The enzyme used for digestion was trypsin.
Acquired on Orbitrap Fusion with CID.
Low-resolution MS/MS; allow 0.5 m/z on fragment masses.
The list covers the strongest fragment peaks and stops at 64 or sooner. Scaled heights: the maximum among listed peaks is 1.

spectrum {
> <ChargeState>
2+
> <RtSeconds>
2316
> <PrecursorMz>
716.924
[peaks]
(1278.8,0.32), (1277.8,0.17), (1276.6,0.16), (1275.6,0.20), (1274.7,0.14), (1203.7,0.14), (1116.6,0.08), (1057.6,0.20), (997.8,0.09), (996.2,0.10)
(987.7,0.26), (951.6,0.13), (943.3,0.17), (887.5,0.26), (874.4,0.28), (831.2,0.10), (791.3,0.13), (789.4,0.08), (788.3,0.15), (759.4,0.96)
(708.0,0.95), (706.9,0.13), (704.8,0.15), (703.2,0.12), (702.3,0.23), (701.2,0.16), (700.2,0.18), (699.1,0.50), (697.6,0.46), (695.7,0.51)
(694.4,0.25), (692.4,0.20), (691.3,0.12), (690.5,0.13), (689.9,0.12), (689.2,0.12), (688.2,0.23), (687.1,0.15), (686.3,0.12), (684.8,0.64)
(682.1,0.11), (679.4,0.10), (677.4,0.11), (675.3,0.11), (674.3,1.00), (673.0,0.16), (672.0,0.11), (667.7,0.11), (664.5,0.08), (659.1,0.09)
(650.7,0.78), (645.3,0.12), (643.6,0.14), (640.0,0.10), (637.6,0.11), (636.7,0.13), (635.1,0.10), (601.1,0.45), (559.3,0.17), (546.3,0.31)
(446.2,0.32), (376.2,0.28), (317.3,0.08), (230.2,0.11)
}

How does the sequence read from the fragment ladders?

Precursor record: m/z 716.924 | charge 2+ | neutral mass 1431.833 Da.

From a start of water plus a proton (19.018), the y ions read from the C-terminal end:
y1 376.2: +357.2 = K(+229.16)
y? 546.3: +170.1 = a mass that would fit A + V, or G + L/I
y? 645.3: +99.0 = V
y? 759.4: +114.1 = N
y? 874.4: +115.0 = D
y? 1116.6: +242.2 = a mass that would fit E + L/I, or N + Q
Gap between the last y ion and the whole peptide (MH+): 316.2 = S with the terminal +229.16

The b series is read from the N-terminus and starts from a proton (1.007):
b1 317.3: +316.3 = S with the terminal +229.16
b2 446.2: +128.9 = E
b3 559.3: +113.1 = L/I
b4 674.3: +115.0 = D
b5 788.3: +114.0 = N
b6 887.5: +99.2 = V
b? 1057.6: +170.1 = a mass that would fit A + V, or G + L/I
Going from the last b ion to the whole peptide (MH+ minus water): 357.2 = K(+229.16)

These singly charged ions give only part of the sequence: [TMT6plex]-SELDNV{170.1}K[TMT6plex]. L = Leu or Ile.

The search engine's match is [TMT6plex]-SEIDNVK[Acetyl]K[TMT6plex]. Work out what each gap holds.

K[Acetyl] weighs 170.106, for the gap of 170.1.
Total: 1431.834 Da calculated, 1431.833 Da from the precursor.

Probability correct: 99%
Labelled peaks:
y1 376.2
y2 546.3
y3 645.3
y4 759.4
y5 874.4
y7 1116.6
b1 317.3
b2 446.2
b3 559.3
b4 674.3
b5 788.3
b6 887.5
b7 1057.6
prec-H2O 2+ 708.0
b4 isotope 675.3
b5 isotope 789.4